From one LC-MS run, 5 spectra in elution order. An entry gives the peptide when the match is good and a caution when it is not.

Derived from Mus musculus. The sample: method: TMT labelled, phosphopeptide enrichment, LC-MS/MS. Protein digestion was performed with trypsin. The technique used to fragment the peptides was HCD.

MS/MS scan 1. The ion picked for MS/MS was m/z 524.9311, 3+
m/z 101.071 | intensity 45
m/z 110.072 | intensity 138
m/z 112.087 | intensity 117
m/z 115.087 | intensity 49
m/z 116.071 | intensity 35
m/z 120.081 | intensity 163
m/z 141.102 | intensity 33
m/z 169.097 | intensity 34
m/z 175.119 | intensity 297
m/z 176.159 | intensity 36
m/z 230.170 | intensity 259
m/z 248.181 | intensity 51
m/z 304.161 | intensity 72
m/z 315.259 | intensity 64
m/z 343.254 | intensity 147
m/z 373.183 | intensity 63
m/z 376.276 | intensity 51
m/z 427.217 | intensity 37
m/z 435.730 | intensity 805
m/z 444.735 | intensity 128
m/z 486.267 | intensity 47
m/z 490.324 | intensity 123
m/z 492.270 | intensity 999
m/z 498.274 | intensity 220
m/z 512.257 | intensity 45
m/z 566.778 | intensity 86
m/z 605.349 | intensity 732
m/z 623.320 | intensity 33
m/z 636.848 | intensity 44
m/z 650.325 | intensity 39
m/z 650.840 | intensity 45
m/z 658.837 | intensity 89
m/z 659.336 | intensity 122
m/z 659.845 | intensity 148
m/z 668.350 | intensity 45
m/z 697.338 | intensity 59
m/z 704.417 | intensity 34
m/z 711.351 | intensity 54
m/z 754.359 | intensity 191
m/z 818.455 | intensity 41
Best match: [TMT6plex]-LFDVGGQRS[Phospho]ER, 0.99
Bond coverage: 7 of 10 | Stretches of unproven order: Q7-S9
Annotated peaks:
m/z 101.071 | intensity 45 | ann imm(Q)
m/z 110.072 | intensity 138 | ann unassigned
m/z 112.087 | intensity 117 | ann imm(R-NH3)
m/z 115.087 | intensity 49 | ann unassigned
m/z 116.071 | intensity 35 | ann unassigned
m/z 120.081 | intensity 163 | ann imm(F)
m/z 141.102 | intensity 33 | ann unassigned
m/z 169.097 | intensity 34 | ann unassigned
m/z 175.119 | intensity 297 | ann y1
m/z 176.159 | intensity 36 | ann unassigned
m/z 230.170 | intensity 259 | ann cleaved tag
m/z 248.181 | intensity 51 | ann unassigned
m/z 304.161 | intensity 72 | ann y2
m/z 315.259 | intensity 64 | ann a1
m/z 343.254 | intensity 147 | ann b1
m/z 373.183 | intensity 63 | ann y3-H3PO4
m/z 376.276 | intensity 51 | ann unassigned
m/z 427.217 | intensity 37 | ann unassigned
m/z 435.730 | intensity 805 | ann y8-H3PO4++
m/z 444.735 | intensity 128 | ann unassigned
m/z 486.267 | intensity 47 | ann unassigned
m/z 490.324 | intensity 123 | ann b2
m/z 492.270 | intensity 999 | ann p-H3PO4+++
m/z 498.274 | intensity 220 | ann unassigned
m/z 512.257 | intensity 45 | ann unassigned
m/z 566.778 | intensity 86 | ann y10-H3PO4++
m/z 605.349 | intensity 732 | ann b3
m/z 623.320 | intensity 33 | ann unassigned
m/z 636.848 | intensity 44 | ann unassigned
m/z 650.325 | intensity 39 | ann unassigned
m/z 650.840 | intensity 45 | ann b10-H3PO4++
m/z 658.837 | intensity 89 | ann unassigned
m/z 659.336 | intensity 122 | ann unassigned
m/z 659.845 | intensity 148 | ann unassigned
m/z 668.350 | intensity 45 | ann unassigned
m/z 697.338 | intensity 59 | ann unassigned
m/z 704.417 | intensity 34 | ann b4
m/z 711.351 | intensity 54 | ann unassigned
m/z 754.359 | intensity 191 | ann unassigned
m/z 818.455 | intensity 41 | ann b6

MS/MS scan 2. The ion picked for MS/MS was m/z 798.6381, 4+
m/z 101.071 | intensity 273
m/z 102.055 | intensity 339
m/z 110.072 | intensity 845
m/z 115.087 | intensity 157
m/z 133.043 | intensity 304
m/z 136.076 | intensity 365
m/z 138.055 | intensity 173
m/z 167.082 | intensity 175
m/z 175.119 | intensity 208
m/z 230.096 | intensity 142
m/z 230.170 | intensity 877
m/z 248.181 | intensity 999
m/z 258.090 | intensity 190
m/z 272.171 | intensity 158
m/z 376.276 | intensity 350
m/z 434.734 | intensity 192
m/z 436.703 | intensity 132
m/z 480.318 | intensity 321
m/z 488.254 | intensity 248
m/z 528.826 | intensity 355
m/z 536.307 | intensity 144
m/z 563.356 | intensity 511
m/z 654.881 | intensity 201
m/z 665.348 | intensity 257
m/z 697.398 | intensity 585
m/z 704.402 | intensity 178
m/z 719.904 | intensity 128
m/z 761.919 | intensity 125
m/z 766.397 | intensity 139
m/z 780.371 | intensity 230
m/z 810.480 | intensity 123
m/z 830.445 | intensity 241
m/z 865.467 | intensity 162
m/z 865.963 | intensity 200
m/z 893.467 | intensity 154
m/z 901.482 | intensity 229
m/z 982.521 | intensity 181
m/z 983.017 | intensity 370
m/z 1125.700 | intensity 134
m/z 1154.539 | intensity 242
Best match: [TMT6plex]-EEPLS[Phospho]EEEPC[Carbamidomethyl]TSTAVPS[Phospho]PEK[TMT6plex]K[TMT6plex], 0.80
Annotated peaks:
m/z 101.071 | intensity 273 | ann unassigned
m/z 102.055 | intensity 339 | ann imm(E)
m/z 110.072 | intensity 845 | ann unassigned
m/z 115.087 | intensity 157 | ann unassigned
m/z 133.043 | intensity 304 | ann imm(C(cam))
m/z 136.076 | intensity 365 | ann unassigned
m/z 138.055 | intensity 173 | ann unassigned
m/z 167.082 | intensity 175 | ann unassigned
m/z 175.119 | intensity 208 | ann unassigned
m/z 230.096 | intensity 142 | ann unassigned
m/z 230.170 | intensity 877 | ann cleaved tag
m/z 248.181 | intensity 999 | ann unassigned
m/z 258.090 | intensity 190 | ann unassigned
m/z 272.171 | intensity 158 | ann unassigned
m/z 376.276 | intensity 350 | ann y1
m/z 434.734 | intensity 192 | ann unassigned
m/z 436.703 | intensity 132 | ann unassigned
m/z 480.318 | intensity 321 | ann y4++
m/z 488.254 | intensity 248 | ann b2
m/z 528.826 | intensity 355 | ann unassigned
m/z 536.307 | intensity 144 | ann unassigned
m/z 563.356 | intensity 511 | ann y6-H3PO4++
m/z 654.881 | intensity 201 | ann unassigned
m/z 665.348 | intensity 257 | ann unassigned
m/z 697.398 | intensity 585 | ann y8++
m/z 704.402 | intensity 178 | ann unassigned
m/z 719.904 | intensity 128 | ann unassigned
m/z 761.919 | intensity 125 | ann unassigned
m/z 766.397 | intensity 139 | ann unassigned
m/z 780.371 | intensity 230 | ann unassigned
m/z 810.480 | intensity 123 | ann unassigned
m/z 830.445 | intensity 241 | ann unassigned
m/z 865.467 | intensity 162 | ann unassigned
m/z 865.963 | intensity 200 | ann unassigned
m/z 893.467 | intensity 154 | ann unassigned
m/z 901.482 | intensity 229 | ann unassigned
m/z 982.521 | intensity 181 | ann unassigned
m/z 983.017 | intensity 370 | ann unassigned
m/z 1125.700 | intensity 134 | ann y6-H3PO4
m/z 1154.539 | intensity 242 | ann b8-H3PO4

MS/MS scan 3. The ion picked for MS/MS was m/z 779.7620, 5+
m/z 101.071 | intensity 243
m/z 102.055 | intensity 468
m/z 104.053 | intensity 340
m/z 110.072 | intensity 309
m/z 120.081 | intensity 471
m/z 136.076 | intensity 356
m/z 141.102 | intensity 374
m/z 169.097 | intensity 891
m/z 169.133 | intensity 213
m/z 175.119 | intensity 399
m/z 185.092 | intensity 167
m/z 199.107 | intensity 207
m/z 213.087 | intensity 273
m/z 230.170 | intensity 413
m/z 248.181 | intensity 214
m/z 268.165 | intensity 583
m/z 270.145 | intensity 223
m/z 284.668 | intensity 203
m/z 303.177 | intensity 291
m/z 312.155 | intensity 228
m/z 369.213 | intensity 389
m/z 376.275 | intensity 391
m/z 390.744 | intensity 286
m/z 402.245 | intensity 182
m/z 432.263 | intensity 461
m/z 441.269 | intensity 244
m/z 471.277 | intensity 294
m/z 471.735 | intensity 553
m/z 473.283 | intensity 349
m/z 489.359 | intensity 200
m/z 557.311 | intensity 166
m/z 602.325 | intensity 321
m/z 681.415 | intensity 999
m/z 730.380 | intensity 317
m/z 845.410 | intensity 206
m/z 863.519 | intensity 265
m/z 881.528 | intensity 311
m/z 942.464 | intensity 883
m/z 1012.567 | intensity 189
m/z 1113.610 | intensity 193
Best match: [TMT6plex]-GPSPLVTMTPAVPAVT[Phospho]PVDEES[Phospho]SDGEPDQEAVQR, 0.35; else [TMT6plex]-GPSPLVTMTPAVPAVT[Phospho]PVDEESS[Phospho]DGEPDQEAVQR, 0.30; else [TMT6plex]-GPSPLVTMTPAVPAVTPVDEES[Phospho]S[Phospho]DGEPDQEAVQR, 0.15
The fragments leave the site open.
Annotated peaks (first sequence):
m/z 101.071 | intensity 243 | ann imm(Q)
m/z 102.055 | intensity 468 | ann imm(E)
m/z 104.053 | intensity 340 | ann imm(M)
m/z 110.072 | intensity 309 | ann unassigned
m/z 120.081 | intensity 471 | ann unassigned
m/z 136.076 | intensity 356 | ann unassigned
m/z 141.102 | intensity 374 | ann internal-PA-CO
m/z 169.097 | intensity 891 | ann internal-PA
m/z 169.133 | intensity 213 | ann unassigned
m/z 175.119 | intensity 399 | ann y1
m/z 185.092 | intensity 167 | ann internal-PS
m/z 199.107 | intensity 207 | ann internal-TP
m/z 213.087 | intensity 273 | ann internal-PD
m/z 230.170 | intensity 413 | ann cleaved tag
m/z 248.181 | intensity 214 | ann unassigned
m/z 268.165 | intensity 583 | ann internal-PAV
m/z 270.145 | intensity 223 | ann internal-TPA
m/z 284.668 | intensity 203 | ann unassigned
m/z 303.177 | intensity 291 | ann y2
m/z 312.155 | intensity 228 | ann internal-PVD
m/z 369.213 | intensity 389 | ann internal-TPAV
m/z 376.275 | intensity 391 | ann unassigned
m/z 390.744 | intensity 286 | ann unassigned
m/z 402.245 | intensity 182 | ann y3
m/z 432.263 | intensity 461 | ann unassigned
m/z 441.269 | intensity 244 | ann unassigned
m/z 471.277 | intensity 294 | ann b3
m/z 471.735 | intensity 553 | ann y8++
m/z 473.283 | intensity 349 | ann y4
m/z 489.359 | intensity 200 | ann unassigned
m/z 557.311 | intensity 166 | ann unassigned
m/z 602.325 | intensity 321 | ann y5
m/z 681.415 | intensity 999 | ann b5
m/z 730.380 | intensity 317 | ann y6
m/z 845.410 | intensity 206 | ann y7
m/z 863.519 | intensity 265 | ann b7-H2O
m/z 881.528 | intensity 311 | ann b7
m/z 942.464 | intensity 883 | ann y8
m/z 1012.567 | intensity 189 | ann b8
m/z 1113.610 | intensity 193 | ann b9

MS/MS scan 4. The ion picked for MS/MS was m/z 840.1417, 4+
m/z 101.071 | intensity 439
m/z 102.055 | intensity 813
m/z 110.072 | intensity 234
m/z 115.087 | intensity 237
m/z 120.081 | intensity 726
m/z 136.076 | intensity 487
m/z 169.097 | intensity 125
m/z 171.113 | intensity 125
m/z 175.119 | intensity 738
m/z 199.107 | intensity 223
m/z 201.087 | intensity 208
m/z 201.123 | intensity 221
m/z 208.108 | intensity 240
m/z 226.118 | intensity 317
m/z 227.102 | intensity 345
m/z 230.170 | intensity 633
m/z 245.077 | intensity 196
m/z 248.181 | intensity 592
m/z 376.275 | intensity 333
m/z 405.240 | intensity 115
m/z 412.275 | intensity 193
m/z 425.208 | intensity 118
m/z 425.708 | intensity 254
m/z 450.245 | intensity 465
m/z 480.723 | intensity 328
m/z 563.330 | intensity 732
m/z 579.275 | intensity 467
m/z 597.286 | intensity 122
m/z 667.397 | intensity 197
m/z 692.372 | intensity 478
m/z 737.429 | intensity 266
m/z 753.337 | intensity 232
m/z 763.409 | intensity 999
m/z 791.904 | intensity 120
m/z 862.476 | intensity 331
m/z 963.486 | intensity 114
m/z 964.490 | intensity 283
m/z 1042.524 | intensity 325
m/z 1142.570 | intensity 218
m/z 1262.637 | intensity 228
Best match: [TMT6plex]-S[Phospho]LSSS[Phospho]PQAQPPRPAELSDEEVAELFQR, 0.45; else [TMT6plex]-S[Phospho]LSS[Phospho]SPQAQPPRPAELSDEEVAELFQR, 0.15; else [TMT6plex]-SLS[Phospho]SS[Phospho]PQAQPPRPAELSDEEVAELFQR, 0.10; else [TMT6plex]-S[Phospho]LS[Phospho]SSPQAQPPRPAELSDEEVAELFQR, 0.05
The fragments leave the site open.
Annotated peaks (first sequence):
m/z 101.071 | intensity 439 | ann imm(Q)
m/z 102.055 | intensity 813 | ann imm(E)
m/z 110.072 | intensity 234 | ann unassigned
m/z 115.087 | intensity 237 | ann unassigned
m/z 120.081 | intensity 726 | ann imm(F)
m/z 136.076 | intensity 487 | ann unassigned
m/z 169.097 | intensity 125 | ann unassigned
m/z 171.113 | intensity 125 | ann unassigned
m/z 175.119 | intensity 738 | ann y1
m/z 199.107 | intensity 223 | ann unassigned
m/z 201.087 | intensity 208 | ann unassigned
m/z 201.123 | intensity 221 | ann unassigned
m/z 208.108 | intensity 240 | ann unassigned
m/z 226.118 | intensity 317 | ann unassigned
m/z 227.102 | intensity 345 | ann unassigned
m/z 230.170 | intensity 633 | ann cleaved tag
m/z 245.077 | intensity 196 | ann unassigned
m/z 248.181 | intensity 592 | ann unassigned
m/z 376.275 | intensity 333 | ann unassigned
m/z 405.240 | intensity 115 | ann unassigned
m/z 412.275 | intensity 193 | ann b2-H3PO4
m/z 425.208 | intensity 118 | ann unassigned
m/z 425.708 | intensity 254 | ann unassigned
m/z 450.245 | intensity 465 | ann y3
m/z 480.723 | intensity 328 | ann unassigned
m/z 563.330 | intensity 732 | ann y4
m/z 579.275 | intensity 467 | ann b3-H2O
m/z 597.286 | intensity 122 | ann b3
m/z 667.397 | intensity 197 | ann unassigned
m/z 692.372 | intensity 478 | ann y5
m/z 737.429 | intensity 266 | ann unassigned
m/z 753.337 | intensity 232 | ann b5-H3PO4
m/z 763.409 | intensity 999 | ann y6
m/z 791.904 | intensity 120 | ann unassigned
m/z 862.476 | intensity 331 | ann y7
m/z 963.486 | intensity 114 | ann unassigned
m/z 964.490 | intensity 283 | ann unassigned
m/z 1042.524 | intensity 325 | ann unassigned
m/z 1142.570 | intensity 218 | ann unassigned
m/z 1262.637 | intensity 228 | ann unassigned

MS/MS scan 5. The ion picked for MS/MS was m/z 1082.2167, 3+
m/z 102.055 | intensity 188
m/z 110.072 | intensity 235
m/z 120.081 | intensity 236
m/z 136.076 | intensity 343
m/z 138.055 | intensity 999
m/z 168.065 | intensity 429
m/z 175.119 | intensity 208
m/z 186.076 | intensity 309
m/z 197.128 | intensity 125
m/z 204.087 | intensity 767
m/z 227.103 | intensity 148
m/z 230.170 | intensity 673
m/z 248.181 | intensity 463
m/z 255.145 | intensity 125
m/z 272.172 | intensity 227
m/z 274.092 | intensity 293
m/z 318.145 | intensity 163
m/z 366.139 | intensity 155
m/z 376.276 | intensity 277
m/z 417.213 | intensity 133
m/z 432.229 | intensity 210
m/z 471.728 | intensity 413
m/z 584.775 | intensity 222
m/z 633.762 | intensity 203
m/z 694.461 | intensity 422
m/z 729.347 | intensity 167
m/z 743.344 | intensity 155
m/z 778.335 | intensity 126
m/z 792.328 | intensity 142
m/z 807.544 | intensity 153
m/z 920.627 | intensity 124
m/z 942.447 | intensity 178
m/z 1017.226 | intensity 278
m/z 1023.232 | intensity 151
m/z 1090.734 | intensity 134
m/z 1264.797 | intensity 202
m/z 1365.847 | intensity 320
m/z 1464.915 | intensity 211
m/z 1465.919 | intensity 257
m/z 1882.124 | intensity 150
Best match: [TMT6plex]-SDSRS[Phospho]ES[Phospho]PEPGYVVTSSGLLLPVLLPR, 0.40; else [TMT6plex]-SDS[Phospho]RSES[Phospho]PEPGYVVTSSGLLLPVLLPR, 0.40; else [TMT6plex]-SDS[Phospho]RS[Phospho]ESPEPGYVVTSSGLLLPVLLPR, 0.05
The fragments leave the site open.
Annotated peaks (first sequence):
m/z 102.055 | intensity 188 | ann imm(E)
m/z 110.072 | intensity 235 | ann unassigned
m/z 120.081 | intensity 236 | ann unassigned
m/z 136.076 | intensity 343 | ann imm(Y)
m/z 138.055 | intensity 999 | ann unassigned
m/z 168.065 | intensity 429 | ann unassigned
m/z 175.119 | intensity 208 | ann y1
m/z 186.076 | intensity 309 | ann unassigned
m/z 197.128 | intensity 125 | ann unassigned
m/z 204.087 | intensity 767 | ann unassigned
m/z 227.103 | intensity 148 | ann unassigned
m/z 230.170 | intensity 673 | ann cleaved tag
m/z 248.181 | intensity 463 | ann unassigned
m/z 255.145 | intensity 125 | ann y2-NH3
m/z 272.172 | intensity 227 | ann y2
m/z 274.092 | intensity 293 | ann unassigned
m/z 318.145 | intensity 163 | ann internal-PGY
m/z 366.139 | intensity 155 | ann unassigned
m/z 376.276 | intensity 277 | ann unassigned
m/z 417.213 | intensity 133 | ann internal-PGYV
m/z 432.229 | intensity 210 | ann b2
m/z 471.728 | intensity 413 | ann unassigned
m/z 584.775 | intensity 222 | ann unassigned
m/z 633.762 | intensity 203 | ann b9-H3PO4++
m/z 694.461 | intensity 422 | ann y6
m/z 729.347 | intensity 167 | ann unassigned
m/z 743.344 | intensity 155 | ann unassigned
m/z 778.335 | intensity 126 | ann unassigned
m/z 792.328 | intensity 142 | ann b12-H3PO4++
m/z 807.544 | intensity 153 | ann y7
m/z 920.627 | intensity 124 | ann y8
m/z 942.447 | intensity 178 | ann unassigned
m/z 1017.226 | intensity 278 | ann unassigned
m/z 1023.232 | intensity 151 | ann unassigned
m/z 1090.734 | intensity 134 | ann y10
m/z 1264.797 | intensity 202 | ann y12
m/z 1365.847 | intensity 320 | ann y13
m/z 1464.915 | intensity 211 | ann y14
m/z 1465.919 | intensity 257 | ann y14 M+1
m/z 1882.124 | intensity 150 | ann unassigned